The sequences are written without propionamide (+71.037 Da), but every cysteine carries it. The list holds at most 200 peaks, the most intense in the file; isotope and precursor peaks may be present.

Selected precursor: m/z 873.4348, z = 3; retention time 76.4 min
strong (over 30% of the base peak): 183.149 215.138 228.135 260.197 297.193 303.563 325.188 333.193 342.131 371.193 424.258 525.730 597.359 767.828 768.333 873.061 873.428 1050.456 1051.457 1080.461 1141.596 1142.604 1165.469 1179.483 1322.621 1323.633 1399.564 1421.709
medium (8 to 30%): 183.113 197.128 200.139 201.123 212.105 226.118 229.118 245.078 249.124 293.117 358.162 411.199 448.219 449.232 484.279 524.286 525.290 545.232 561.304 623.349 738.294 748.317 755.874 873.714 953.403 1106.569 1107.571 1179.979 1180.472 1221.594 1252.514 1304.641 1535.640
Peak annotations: 449.232 y4, 738.294 y6, 953.403 y8, 1050.456 y9, 525.730 y9 2+, 1165.469 y10, 1252.514 y11, 1399.564 y12, 371.193 b3, 484.279 b4, 597.359 b5, 215.138 a2, 873.428 prec 3+, 325.188 int. LPN, 411.199 int. PNAQ, 524.286 int. PNAQL, 623.349 int. PNAQLV, 1051.457 y9 M+1
Best candidate: LEQILPNAQLVFSDPSQCDSNTK, strong
Formula: C112H180N30O40S | Calculated mass: 2617.2694 Da | Precursor mass error: +5.0 ppm | Matched intensity: 32% | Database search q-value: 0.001 | Taxon: Bos taurus | Measured neutral mass: 2617.283 Da | Order not shown by the fragments: L1-Q3, P6-V11, S16-Q17, C18-D19, S20-K23

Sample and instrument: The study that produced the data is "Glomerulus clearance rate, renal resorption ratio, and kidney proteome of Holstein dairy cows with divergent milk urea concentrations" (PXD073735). The sample comes from Bos taurus. Recorded for this sample: strain: German Holstein; material: kidney cortex and medulla; medium: total mixed ration, 15% crude protein. The proteins were cleaved with trypsin. The experiment used Q Exactive HF as its mass spectrometer.